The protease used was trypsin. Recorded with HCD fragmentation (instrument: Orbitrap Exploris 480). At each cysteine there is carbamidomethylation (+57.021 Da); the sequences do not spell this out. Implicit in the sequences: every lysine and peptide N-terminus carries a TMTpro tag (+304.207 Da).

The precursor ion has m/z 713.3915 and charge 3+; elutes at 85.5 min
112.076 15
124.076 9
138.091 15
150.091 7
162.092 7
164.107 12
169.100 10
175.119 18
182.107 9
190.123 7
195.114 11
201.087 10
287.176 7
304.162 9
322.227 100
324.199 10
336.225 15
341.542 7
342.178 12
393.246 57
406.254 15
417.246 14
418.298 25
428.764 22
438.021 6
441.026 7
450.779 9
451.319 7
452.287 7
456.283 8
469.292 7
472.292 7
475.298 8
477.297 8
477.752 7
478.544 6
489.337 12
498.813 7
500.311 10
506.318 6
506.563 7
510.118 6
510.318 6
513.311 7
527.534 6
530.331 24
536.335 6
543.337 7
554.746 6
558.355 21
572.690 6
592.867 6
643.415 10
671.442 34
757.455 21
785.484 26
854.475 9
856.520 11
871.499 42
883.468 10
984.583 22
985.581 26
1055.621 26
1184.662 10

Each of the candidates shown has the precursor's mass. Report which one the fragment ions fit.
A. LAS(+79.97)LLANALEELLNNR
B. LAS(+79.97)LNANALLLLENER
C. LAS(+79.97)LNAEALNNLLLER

Choice C, LAS(+79.97)LNAEALNNLLLER. Compare the matched b and y ions: 3 for A, 6 for B and 13 for C.

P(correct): 99%
Ion assignments:
- y_1, 175.119
- int. AE, 201.087
- y_2, 304.162
- int. LNN, 342.178
- y_3, 417.246
- b_1, 418.298
- b_2, 489.337
- y_4, 530.331
- b_3-H3PO4, 558.355
- y_5, 643.415
- b_4-H3PO4, 671.442
- y_6, 757.455
- b_5-H3PO4, 785.484
- y_7-NH3, 854.475
- b_6-H3PO4, 856.520
- y_7, 871.499
- b_5, 883.468
- y_8, 984.583
- y_8 M+1, 985.581
- y_9, 1055.621
- y_10, 1184.662